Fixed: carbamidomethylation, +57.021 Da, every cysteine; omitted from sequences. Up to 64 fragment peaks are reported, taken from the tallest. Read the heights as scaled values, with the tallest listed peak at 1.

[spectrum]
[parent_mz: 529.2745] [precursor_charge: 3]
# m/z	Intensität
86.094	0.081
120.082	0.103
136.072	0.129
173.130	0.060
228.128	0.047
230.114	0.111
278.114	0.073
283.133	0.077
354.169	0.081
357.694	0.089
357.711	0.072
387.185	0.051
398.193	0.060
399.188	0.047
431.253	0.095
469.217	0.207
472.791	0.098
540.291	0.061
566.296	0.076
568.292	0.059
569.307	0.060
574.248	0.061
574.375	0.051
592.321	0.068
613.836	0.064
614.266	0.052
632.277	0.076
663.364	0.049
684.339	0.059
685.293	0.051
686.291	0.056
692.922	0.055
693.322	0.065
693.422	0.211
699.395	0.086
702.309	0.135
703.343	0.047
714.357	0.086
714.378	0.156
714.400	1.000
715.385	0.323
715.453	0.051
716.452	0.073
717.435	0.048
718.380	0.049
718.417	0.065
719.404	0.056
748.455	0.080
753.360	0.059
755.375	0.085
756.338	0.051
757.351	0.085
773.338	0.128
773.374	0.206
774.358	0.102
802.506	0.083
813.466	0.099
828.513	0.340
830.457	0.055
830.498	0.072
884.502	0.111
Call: AAYNPGQAVPWNAVK
Reliability: fairly confident
Calculated mass: 1584.8049 Da; From protein: Cell cycle and apoptosis regulator protein 2 (CCAR2, Q8N163); Residues: 98-112; Protein's organism: Homo sapiens
Peak identities: 136.072 is Imm-Y, 357.694 is y6++, 431.253 is y4, 469.217 is internal PWNA, 574.248 is b6, 685.293 is b7-NH3, 702.309 is b7, 714.400 is y6, 756.338 is b8-NH3, 773.338 is b8, 813.466 is y7, 884.502 is y8

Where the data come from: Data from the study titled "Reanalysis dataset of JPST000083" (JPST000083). Sample from Homo sapiens. Sample conditions: strain: 414C2 induced pluripotent stem cell line; material: cells. Protein cleavage by trypsin. The instrument used was TripleTOF 5600.